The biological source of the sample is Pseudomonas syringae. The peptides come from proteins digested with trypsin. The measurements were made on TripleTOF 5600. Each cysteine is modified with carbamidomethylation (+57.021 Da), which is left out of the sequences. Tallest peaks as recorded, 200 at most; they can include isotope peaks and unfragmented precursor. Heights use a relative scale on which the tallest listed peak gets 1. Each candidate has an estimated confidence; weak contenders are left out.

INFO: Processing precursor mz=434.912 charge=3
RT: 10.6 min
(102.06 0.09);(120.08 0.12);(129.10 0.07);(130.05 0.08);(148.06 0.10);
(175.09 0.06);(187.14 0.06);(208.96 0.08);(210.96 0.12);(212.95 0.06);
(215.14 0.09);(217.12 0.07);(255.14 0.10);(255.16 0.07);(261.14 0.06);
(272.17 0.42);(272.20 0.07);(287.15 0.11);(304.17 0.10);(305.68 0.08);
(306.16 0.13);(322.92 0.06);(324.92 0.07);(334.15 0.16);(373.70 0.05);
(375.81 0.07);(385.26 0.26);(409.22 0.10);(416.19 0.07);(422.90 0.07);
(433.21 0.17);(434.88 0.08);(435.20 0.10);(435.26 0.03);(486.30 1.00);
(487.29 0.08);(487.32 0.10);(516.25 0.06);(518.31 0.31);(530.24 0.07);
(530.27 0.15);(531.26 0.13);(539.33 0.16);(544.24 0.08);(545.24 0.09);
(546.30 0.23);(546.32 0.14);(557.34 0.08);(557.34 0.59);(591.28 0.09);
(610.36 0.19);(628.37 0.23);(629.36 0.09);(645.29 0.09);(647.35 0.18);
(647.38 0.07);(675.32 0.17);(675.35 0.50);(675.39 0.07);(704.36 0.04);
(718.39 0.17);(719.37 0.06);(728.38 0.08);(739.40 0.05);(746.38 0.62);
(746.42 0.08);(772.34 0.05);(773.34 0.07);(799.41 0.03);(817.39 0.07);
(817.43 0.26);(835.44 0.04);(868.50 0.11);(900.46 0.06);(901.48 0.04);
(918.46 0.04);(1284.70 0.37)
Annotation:
272.17 y2
385.26 y3
486.30 y4
557.34 y5
628.37 y6
433.21 b3
546.30 b4
675.35 b5
746.38 b6
373.70 b6(2+)
817.43 b7
409.22 b7(2+)
918.46 b8
255.14 y2-NH3
539.33 y5-H2O
610.36 y6-H2O
305.68 y6-H2O(2+)
739.40 y7-H2O
287.15 b2-NH3
416.19 b3-NH3
728.38 b6-H2O
799.41 b7-H2O
900.46 b8-H2O
518.31 a4
647.35 a5
718.39 a6
187.14 int. TL-CO
215.14 int. TL
102.06 imm E
120.08 imm F
Leading candidate: FRELEAATLPR (99%)
PTMs: none
Calculated mass: 1301.7092 Da
Matched intensity: 61%
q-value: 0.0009
Measured neutral mass: 1301.714 Da
Order not fixed by the main ion series: F1-E3, P10-R11